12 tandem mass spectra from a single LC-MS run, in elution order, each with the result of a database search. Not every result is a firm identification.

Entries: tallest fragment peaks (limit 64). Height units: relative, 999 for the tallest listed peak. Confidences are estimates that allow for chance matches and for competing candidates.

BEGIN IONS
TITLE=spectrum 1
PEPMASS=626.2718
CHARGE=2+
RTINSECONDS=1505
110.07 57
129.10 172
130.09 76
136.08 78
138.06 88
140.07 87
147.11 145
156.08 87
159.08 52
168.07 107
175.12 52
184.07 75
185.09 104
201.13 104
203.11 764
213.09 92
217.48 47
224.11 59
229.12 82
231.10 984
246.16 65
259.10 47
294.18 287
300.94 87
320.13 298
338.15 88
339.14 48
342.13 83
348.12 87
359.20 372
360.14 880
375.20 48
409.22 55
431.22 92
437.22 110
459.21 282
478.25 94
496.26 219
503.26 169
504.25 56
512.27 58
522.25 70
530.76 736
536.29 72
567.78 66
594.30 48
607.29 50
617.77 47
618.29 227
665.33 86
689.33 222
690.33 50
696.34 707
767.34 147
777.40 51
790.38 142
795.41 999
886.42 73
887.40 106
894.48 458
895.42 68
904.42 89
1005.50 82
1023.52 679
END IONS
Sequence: D[-18.0106]SYNTANEEAR, 20%; DS[-18.0106]YNTANEEAR, 15%
The fragments leave the site open.
Peak assignments for the leading candidate: a3 = 320.13, y5 = 618.29, y6 = 689.33, y7 = 790.38, y8-NH3 = 887.40, y8 = 904.42, b3 = 348.12, Imm-Y = 136.08, y8-H2O = 886.42, y2 = 246.16, y4 = 504.25, y1 = 175.12, y3 = 375.20

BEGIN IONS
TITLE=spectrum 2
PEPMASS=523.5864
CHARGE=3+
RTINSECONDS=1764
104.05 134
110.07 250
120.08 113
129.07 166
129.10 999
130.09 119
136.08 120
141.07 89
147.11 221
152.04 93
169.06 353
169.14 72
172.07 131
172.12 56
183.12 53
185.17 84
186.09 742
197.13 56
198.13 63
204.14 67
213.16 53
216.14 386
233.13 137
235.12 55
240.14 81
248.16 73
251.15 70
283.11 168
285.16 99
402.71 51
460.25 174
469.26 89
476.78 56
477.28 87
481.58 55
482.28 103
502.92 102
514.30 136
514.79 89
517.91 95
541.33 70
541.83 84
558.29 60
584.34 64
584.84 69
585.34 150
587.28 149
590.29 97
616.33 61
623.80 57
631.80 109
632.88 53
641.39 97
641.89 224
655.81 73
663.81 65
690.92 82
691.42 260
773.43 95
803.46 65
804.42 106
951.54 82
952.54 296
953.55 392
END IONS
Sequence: D[-18.0106]GQIHYQEFHQGK, 70%
Peak assignments: y1-H2O = 129.10, Imm-H = 110.07, y1 = 147.11, b3 = 283.11, y9++ = 587.28, Imm-Y = 136.08, y1-NH3 = 130.09, Imm-F = 120.08, precursor-NH3+++ = 517.91, y4 = 469.26, y2 = 204.14, y5 = 616.33

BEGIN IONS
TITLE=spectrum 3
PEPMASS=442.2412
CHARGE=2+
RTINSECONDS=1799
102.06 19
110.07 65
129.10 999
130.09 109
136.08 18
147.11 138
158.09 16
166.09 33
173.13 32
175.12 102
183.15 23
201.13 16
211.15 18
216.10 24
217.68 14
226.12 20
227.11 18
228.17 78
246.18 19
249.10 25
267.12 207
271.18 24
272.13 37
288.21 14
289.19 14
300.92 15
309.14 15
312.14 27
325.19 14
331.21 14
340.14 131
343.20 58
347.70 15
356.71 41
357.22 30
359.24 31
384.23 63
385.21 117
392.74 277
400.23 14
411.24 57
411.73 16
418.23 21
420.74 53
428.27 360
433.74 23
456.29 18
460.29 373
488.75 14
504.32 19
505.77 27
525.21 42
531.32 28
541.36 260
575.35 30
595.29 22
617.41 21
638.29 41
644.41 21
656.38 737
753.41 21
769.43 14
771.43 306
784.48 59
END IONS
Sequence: [+43.0058]-AGHTDLVK, 35%
Peak assignments: y1-H2O = 129.10, y1 = 147.11, y7++ = 385.21, y1-NH3 = 130.09, y2-H2O = 228.17, Imm-H = 110.07, b5 = 525.21, y6++ = 356.71, y5 = 575.35, y2 = 246.18, y4-H2O = 456.29, b3 = 309.14, y6-H2O++ = 347.70, y7 = 769.43

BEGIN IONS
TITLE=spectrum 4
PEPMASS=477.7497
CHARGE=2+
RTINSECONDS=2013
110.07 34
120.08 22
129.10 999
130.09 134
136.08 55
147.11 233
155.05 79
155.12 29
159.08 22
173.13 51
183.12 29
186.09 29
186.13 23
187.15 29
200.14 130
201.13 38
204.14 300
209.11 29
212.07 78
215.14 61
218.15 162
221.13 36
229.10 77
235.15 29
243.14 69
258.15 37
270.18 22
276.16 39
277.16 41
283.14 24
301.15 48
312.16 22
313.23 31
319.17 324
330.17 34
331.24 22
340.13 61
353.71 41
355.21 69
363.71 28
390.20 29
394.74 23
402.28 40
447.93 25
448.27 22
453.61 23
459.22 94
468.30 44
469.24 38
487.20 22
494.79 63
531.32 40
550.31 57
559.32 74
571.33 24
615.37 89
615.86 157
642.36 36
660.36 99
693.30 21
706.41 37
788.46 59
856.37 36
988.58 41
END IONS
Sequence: GNGQ[-17.0265]FLHAK, 40%; GN[-17.0265]GQFLHAK, 30%
The fragments leave the site open.
Peak assignments for the leading candidate: y1-H2O = 129.10, y1 = 147.11, y2 = 218.15, y1-NH3 = 130.09, y2-H2O = 200.14, y5 = 615.37, b2-NH3 = 155.05, b3-NH3 = 212.07, b3 = 229.10, y3 = 355.21, b4 = 340.13, y4 = 468.30, precursor-NH3++ = 469.24, y2-NH3 = 201.13, Imm-H = 110.07, y6++ = 363.71, Imm-F = 120.08, b5 = 487.20

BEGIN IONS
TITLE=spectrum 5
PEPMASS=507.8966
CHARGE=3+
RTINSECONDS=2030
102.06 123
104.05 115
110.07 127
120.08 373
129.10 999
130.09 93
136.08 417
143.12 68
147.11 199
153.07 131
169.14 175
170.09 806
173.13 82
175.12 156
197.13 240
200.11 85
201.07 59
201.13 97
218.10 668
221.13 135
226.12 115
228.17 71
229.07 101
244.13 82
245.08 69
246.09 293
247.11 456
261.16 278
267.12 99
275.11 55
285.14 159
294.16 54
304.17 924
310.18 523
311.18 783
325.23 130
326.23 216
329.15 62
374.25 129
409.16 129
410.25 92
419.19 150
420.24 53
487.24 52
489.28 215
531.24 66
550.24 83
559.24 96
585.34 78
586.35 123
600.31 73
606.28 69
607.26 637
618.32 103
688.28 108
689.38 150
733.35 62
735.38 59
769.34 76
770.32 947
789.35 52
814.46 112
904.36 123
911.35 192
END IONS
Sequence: [-18.0106]-EYFHETDEDINK, 70%
Peak assignments: y1-H2O = 129.10, a2 = 247.11, Imm-Y = 136.08, Imm-F = 120.08, y2 = 261.16, y4 = 489.28, y1 = 147.11, y3 = 374.25, Imm-H = 110.07, Imm-E = 102.06, b7 = 904.36, b5 = 688.28, y5 = 618.32, b4 = 559.24, y1-NH3 = 130.09, y2-NH3 = 244.13, y5-H2O = 600.31, a4 = 531.24, y6 = 733.35, b2 = 275.11

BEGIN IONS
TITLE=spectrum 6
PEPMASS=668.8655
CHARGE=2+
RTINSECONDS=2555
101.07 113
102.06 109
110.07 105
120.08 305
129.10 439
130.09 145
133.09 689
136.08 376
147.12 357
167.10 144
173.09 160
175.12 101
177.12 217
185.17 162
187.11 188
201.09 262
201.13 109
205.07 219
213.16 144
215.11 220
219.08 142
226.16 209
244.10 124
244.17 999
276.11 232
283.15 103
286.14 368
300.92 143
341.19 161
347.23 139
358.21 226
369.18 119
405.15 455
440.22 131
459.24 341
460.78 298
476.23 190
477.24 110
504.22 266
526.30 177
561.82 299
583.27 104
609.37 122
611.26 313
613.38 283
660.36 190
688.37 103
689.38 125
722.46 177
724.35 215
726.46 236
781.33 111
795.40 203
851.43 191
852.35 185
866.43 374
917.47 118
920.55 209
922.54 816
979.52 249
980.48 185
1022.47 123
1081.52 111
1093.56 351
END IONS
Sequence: DVAMH[+57.0215]IAAINPK, 75%
Peak assignments: y2 = 244.17, y1-H2O = 129.10, b8 = 866.43, b3 = 286.14, y1 = 147.12, b10 = 1093.56, y10++ = 561.82, y8++ = 460.78, y6 = 613.38, b9 = 979.52, y7 = 726.46, y3 = 358.21, b2 = 215.11, b6 = 724.35, y2-H2O = 226.16, y8 = 920.55, b7 = 795.40, precursor-NH3++ = 660.36, a2 = 187.11, y9++ = 526.30, y3-NH3 = 341.19, y1-NH3 = 130.09, Imm-H = 110.07

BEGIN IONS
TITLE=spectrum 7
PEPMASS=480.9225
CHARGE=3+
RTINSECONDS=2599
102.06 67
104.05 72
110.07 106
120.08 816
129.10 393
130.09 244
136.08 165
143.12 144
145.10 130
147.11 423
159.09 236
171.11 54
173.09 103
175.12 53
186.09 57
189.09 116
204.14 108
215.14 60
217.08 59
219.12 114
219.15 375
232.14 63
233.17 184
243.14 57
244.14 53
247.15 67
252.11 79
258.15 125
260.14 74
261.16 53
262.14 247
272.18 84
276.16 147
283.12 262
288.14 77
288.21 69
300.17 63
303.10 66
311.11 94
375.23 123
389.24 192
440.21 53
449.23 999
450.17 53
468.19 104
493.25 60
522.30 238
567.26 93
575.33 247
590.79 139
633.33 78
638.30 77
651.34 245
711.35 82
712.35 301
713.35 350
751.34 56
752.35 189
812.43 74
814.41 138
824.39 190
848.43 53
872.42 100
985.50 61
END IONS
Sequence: SENHVANIWLEK with an M+1 precursor, 99%
Peak assignments: y1 = 147.11, y1-H2O = 129.10, y4 = 575.33, y1-NH3 = 130.09, Imm-W = 159.09, y3 = 389.24, b7 = 752.35, y2 = 276.16, y2-H2O = 258.15, a2 = 189.09, Imm-H = 110.07, b4 = 468.19, b5 = 567.26, b6 = 638.30, Imm-E = 102.06, b2 = 217.08, b4-H2O = 450.17

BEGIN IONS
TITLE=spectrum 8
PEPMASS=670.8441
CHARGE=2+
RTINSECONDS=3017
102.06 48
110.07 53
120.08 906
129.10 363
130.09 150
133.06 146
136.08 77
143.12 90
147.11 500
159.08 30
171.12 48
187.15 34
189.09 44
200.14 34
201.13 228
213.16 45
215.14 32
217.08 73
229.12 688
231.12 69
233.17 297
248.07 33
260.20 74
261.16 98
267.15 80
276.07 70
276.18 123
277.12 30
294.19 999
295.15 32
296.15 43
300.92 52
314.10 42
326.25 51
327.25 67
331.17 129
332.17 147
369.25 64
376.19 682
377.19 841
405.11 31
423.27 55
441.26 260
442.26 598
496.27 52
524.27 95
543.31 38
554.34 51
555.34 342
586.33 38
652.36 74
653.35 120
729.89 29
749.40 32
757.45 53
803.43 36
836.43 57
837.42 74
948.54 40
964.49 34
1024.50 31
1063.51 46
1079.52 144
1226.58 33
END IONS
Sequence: LFDQSYYYIK with an M+1 precursor, 99%
Peak assignments: Imm-F = 120.08, b3 = 376.19, y1 = 147.11, y1-H2O = 129.10, a2 = 233.17, y1-NH3 = 130.09, y8 = 1079.52, b2 = 261.16, Imm-Y = 136.08, y2 = 260.20, y6 = 836.43, y3 = 423.27, y4 = 586.33, y7 = 964.49, y9 = 1226.58, y5 = 749.40

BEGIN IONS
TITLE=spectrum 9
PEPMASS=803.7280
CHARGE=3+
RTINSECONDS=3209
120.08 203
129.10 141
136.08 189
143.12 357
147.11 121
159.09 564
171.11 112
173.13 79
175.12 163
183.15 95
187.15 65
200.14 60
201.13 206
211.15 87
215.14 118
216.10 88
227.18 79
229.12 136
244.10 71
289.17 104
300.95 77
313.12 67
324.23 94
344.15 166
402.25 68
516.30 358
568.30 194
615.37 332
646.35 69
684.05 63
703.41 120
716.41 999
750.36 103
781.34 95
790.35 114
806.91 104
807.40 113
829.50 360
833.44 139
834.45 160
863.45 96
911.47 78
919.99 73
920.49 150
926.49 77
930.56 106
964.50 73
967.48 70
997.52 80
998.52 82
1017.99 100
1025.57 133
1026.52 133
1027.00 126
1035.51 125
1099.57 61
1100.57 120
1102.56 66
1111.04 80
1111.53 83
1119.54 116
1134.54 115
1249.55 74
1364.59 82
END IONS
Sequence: GLWDDERYVDDNTLTVNINR with an M+1 precursor, 95%
Peak assignments: y6 = 716.41, Imm-W = 159.09, y7 = 829.50, y4 = 516.30, a2 = 143.12, y5 = 615.37, internal-TV = 201.13, Imm-Y = 136.08, y1 = 175.12, internal-TL = 215.14, y18++ = 1119.54, b9 = 1134.54, b13++ = 790.35, b2 = 171.11, y8 = 930.56, y2 = 289.17, y17-NH3++ = 1017.99, b13-H2O++ = 781.34, internal-NT = 216.10, b11 = 1364.59, internal-TV-CO = 173.13, y15++ = 911.47, b10 = 1249.55, y3 = 402.25, internal-TL-CO = 187.15

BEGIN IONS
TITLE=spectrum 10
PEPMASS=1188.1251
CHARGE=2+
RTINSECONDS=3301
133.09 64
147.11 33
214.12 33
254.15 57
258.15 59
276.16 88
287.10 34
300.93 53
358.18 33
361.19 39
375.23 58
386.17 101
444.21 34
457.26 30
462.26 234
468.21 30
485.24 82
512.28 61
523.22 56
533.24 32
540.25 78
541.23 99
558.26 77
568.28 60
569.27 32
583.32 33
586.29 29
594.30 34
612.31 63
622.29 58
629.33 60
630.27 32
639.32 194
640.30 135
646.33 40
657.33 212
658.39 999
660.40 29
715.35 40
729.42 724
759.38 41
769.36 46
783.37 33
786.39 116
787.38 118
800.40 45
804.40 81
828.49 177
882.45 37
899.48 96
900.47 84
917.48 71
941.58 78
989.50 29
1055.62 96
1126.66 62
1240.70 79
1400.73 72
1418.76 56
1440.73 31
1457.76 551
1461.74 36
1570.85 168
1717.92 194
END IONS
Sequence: ATVGDNVFIGC[+57.0215]NANLVAPVSVEK with an M+1 precursor, 99%
Peak assignments: y6 = 658.39, y7 = 729.42, y14 = 1457.76, y4 = 462.26, b7 = 657.33, y16 = 1717.92, b7-H2O = 639.32, y8 = 828.49, y15 = 1570.85, b7-NH3 = 640.30, b8-NH3 = 787.38, b8-H2O = 786.39, internal-VGDN = 386.17, b6-NH3 = 541.23, y10 = 1055.62, b9-H2O = 899.48, y2 = 276.16, b9-NH3 = 900.47, b8 = 804.40, y12 = 1240.70, y9 = 941.58, b6-H2O = 540.25, b6 = 558.26, y13 = 1400.73, b9 = 917.48, y11 = 1126.66, internal-PVSVE = 512.28, a7 = 629.33, y2-H2O = 258.15, y3 = 375.23, b3-H2O = 254.15, internal-NVF = 361.19, b5 = 444.21, internal-GDN = 287.10, y1 = 147.11, internal-NV = 214.12, y14-NH3 = 1440.73

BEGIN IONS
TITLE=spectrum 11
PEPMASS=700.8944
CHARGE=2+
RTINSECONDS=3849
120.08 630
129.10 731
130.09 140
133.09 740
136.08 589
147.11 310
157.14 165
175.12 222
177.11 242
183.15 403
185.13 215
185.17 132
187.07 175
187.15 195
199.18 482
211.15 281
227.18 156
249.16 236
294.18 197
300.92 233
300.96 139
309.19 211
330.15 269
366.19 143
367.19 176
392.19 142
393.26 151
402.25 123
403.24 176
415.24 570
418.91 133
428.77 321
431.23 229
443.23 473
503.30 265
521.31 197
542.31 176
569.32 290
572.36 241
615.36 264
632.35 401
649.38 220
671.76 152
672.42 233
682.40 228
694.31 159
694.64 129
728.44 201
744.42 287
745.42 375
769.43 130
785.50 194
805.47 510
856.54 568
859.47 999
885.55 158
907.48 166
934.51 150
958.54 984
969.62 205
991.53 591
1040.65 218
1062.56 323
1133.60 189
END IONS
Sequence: [-18.0106]-EFAIVNLETLNR, 75%
Peak assignments: y7 = 859.47, y8 = 958.54, Imm-F = 120.08, a4 = 415.24, b4 = 443.23, y5 = 632.35, y6 = 745.42, b3 = 330.15, y4 = 503.30, y1 = 175.12, b5 = 542.31, b7 = 769.43, y3 = 402.25

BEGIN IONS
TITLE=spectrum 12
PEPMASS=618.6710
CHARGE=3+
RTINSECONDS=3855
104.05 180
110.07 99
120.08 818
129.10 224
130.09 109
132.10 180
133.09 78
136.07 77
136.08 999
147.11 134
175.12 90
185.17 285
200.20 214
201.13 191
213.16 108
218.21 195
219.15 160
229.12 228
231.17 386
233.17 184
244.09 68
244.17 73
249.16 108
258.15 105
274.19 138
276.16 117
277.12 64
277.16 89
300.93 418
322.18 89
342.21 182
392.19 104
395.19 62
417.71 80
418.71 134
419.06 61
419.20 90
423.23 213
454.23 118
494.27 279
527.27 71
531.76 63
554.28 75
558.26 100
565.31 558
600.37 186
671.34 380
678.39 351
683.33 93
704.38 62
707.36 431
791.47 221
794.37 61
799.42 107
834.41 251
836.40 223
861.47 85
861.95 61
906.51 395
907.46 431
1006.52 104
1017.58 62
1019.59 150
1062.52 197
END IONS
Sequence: ADKDQLYLDLLAAFEK with an M+1 precursor, 99%
Peak assignments: Imm-Y = 136.08, Imm-F = 120.08, y5 = 565.31, y8 = 906.51, b6 = 671.34, y6 = 678.39, y4 = 494.27, b7 = 834.41, internal-LD = 229.12, y1-H2O = 129.10, y7 = 791.47, y3 = 423.23, b9 = 1062.52, internal-LD-CO = 201.13, internal-LDL = 342.21, y9 = 1019.59, y1 = 147.11, y2 = 276.16, y1-NH3 = 130.09, internal-LY-CO = 249.16, y2-H2O = 258.15, b5 = 558.26, internal-AAFE = 419.20, internal-LY = 277.16, b7++ = 417.71, internal-DQ = 244.09, internal-FE = 277.12, b9++ = 531.76

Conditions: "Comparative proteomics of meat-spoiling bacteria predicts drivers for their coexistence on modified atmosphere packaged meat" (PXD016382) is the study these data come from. Conditions of this sample: material: bacterial cells; medium: meat simulation medium; time: exponential growth phase. The peptides come from proteins digested with trypsin. The instrument in this experiment was Q Exactive HF-X; ions were fragmented by HCD.